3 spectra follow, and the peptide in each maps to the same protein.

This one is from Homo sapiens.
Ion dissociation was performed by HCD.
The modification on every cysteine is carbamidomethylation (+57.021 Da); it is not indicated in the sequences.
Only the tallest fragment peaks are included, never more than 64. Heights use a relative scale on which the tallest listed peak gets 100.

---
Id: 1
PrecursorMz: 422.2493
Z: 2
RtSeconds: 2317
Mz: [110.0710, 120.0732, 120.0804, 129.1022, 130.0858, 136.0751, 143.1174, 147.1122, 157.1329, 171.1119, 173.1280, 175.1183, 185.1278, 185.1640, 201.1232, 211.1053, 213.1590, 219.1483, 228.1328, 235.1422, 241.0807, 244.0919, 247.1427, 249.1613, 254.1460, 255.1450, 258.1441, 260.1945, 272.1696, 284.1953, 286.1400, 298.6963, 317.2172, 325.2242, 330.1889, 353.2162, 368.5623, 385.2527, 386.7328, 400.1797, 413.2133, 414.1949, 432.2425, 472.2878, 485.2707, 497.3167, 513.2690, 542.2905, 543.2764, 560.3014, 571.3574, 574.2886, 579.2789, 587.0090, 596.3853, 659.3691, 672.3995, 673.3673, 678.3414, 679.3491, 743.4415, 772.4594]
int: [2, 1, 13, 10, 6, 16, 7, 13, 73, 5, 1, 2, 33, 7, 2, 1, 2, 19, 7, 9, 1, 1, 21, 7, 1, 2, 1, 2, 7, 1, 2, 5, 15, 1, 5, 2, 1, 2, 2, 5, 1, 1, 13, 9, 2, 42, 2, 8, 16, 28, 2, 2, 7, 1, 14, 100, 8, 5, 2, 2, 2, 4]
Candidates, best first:
1) ALVQDGIK (99%)
What each peak is:
659.3691	y6
157.1329	a2
185.1278	b2
560.3014	y5
543.2764	y5-NH3
317.2172	y3
432.2425	y4
147.1122	y1
129.1022	y1-H2O
542.2905	y5-H2O
185.1640	internal-LV-CO
143.1174	internal-GI-CO
228.1328	internal-VQ
130.0858	y1-NH3
330.1889	y6(2+)
171.1119	internal-GI
400.1797	internal-VQDG
772.4594	y7
260.1945	y2
213.1590	internal-LV
286.1400	internal-DGI
386.7328	y7(2+)
284.1953	b3
414.1949	internal-QDGI
244.0919	internal-QD

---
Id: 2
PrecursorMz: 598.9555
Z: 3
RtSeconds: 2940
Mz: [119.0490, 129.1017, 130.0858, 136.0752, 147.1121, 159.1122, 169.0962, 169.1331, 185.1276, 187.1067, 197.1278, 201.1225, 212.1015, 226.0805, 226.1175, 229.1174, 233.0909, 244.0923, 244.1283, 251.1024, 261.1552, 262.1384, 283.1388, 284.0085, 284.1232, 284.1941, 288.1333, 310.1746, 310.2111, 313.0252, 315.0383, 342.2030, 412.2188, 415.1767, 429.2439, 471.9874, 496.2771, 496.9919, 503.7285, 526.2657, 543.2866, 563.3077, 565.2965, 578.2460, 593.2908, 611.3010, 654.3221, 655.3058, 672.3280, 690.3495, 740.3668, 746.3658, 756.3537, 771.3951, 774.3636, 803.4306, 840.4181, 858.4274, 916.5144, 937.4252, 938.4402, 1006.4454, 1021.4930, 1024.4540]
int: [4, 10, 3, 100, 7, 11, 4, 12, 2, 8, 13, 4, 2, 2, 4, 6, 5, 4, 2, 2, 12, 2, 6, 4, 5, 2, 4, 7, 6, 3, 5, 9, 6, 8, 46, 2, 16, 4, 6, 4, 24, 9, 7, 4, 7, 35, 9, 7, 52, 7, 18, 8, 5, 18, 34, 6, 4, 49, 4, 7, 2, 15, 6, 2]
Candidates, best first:
1) PVLGEDYYSVENPANK (99%)
What each peak is:
136.0752	Imm-Y
672.3280	y6
858.4274	y8
429.2439	y4
611.3010	b6
774.3636	b7
543.2866	y5
771.3951	y7
496.2771	b5
1006.4454	b9-H2O
197.1278	b2
261.1552	y2
169.1331	a2
159.1122	internal-SV-CO
129.1017	y1-H2O
654.3221	y6-H2O
187.1067	internal-SV
746.3658	a7
655.3058	y6-NH3
147.1121	y1
937.4252	b8
310.2111	b3
1021.4930	y9
283.1388	internal-NPA
229.1174	internal-VE
412.2188	y4-NH3
233.0909	internal-YS-H2O
756.3537	b7-H2O
201.1225	internal-VE-CO
840.4181	y8-H2O
169.0962	internal-PA
244.0923	internal-EN
130.0858	y1-NH3
212.1015	internal-NP
1024.4540	b9
226.0805	internal-EN-H2O
251.1024	internal-YS
244.1283	y2-NH3

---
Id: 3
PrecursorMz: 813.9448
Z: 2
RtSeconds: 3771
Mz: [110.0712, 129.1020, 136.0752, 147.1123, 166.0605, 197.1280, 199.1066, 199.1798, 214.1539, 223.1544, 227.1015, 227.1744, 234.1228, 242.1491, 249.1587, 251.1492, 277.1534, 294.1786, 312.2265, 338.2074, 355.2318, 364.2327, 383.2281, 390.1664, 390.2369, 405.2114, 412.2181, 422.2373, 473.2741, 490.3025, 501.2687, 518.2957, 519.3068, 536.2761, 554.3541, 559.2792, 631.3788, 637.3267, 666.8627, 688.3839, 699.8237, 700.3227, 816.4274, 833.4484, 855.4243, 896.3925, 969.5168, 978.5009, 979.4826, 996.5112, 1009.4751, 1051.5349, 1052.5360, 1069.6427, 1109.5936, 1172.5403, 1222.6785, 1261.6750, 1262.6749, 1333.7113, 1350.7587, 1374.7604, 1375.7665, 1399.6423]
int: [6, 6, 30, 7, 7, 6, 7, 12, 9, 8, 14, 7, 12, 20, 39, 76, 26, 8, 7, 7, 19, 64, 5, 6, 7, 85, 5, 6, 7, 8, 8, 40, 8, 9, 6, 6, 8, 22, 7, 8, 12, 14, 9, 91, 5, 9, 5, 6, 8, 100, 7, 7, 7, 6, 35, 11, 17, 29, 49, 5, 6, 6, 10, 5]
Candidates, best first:
1) YIQLIYPVTNFQK (99%)
What each peak is:
996.5112	y8
833.4484	y7
405.2114	b3
518.2957	b4
249.1587	a2
1109.5936	y9
136.0752	Imm-Y
277.1534	b2
637.3267	y5
242.1491	internal-IQ
355.2318	internal-IQL
1222.6785	y10
199.1798	internal-LI-CO
536.2761	y4
214.1539	internal-IQ-CO
816.4274	y7-NH3
490.3025	a4
501.2687	b4-NH3
979.4826	y8-NH3
631.3788	b5
473.2741	internal-IYPV
227.1744	internal-LI
390.2369	internal-LIY
666.8627	y11-H2O(2+)
147.1123	y1
197.1280	internal-PV
129.1020	y1-H2O
422.2373	y3
978.5009	y8-H2O
412.2181	internal-PVTN
1333.7113	y11-NH3

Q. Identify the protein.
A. Interleukin-1 receptor type 1 (IL1R1, P14778).

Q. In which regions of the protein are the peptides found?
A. PVLGEDYYSVENPANK (272-287), YIQLIYPVTNFQK (324-336), ALVQDGIK (477-484).

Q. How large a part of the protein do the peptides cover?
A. They account for 37 of the protein's 569 residues (7%).